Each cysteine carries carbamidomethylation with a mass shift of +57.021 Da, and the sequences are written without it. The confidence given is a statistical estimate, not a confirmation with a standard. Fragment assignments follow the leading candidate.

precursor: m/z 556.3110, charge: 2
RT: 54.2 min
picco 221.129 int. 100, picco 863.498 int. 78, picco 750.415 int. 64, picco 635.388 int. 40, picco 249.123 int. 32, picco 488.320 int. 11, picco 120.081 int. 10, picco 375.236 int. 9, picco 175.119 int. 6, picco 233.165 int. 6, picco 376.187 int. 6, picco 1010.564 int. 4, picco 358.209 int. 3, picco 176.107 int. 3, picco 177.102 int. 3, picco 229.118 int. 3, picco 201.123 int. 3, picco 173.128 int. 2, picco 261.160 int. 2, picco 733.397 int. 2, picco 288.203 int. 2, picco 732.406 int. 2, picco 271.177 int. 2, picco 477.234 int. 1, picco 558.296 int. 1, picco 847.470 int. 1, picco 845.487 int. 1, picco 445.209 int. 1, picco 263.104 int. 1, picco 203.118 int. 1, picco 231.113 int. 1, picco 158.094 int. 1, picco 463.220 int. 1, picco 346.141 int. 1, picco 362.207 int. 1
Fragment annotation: 175.119 [y1], 288.203 [y2], 375.236 [y3], 488.320 [y4], 635.388 [y5], 750.415 [y6], 863.498 [y7], 1010.564 [y8], 249.123 [b2], 362.207 [b3], 477.234 [b4], 158.094 [y1-NH3], 271.177 [y2-NH3], 358.209 [y3-NH3], 732.406 [y6-H2O], 845.487 [y7-H2O], 231.113 [b2-H2O], 221.129 [a2], 173.128 [internal LS-CO], 201.123 [internal LS], 229.118 [internal ID], 233.165 [internal FI-CO], 261.160 [internal FI], 263.104 [internal DF], 376.187 [internal FID], 463.220 [internal DFLS], 120.081 [immonium F]
Peptide call: TFIDFLSIR (confident, 99%)
Monoisotopic mass: 1110.6073 Da | Bond coverage: 8 of 8 | Organism: Saccharomyces cerevisiae | Neutral mass: 1110.607 Da

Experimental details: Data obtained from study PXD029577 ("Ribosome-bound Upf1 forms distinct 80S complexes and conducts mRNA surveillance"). The sample under study is from Saccharomyces cerevisiae. Enzyme used for proteolysis: trypsin.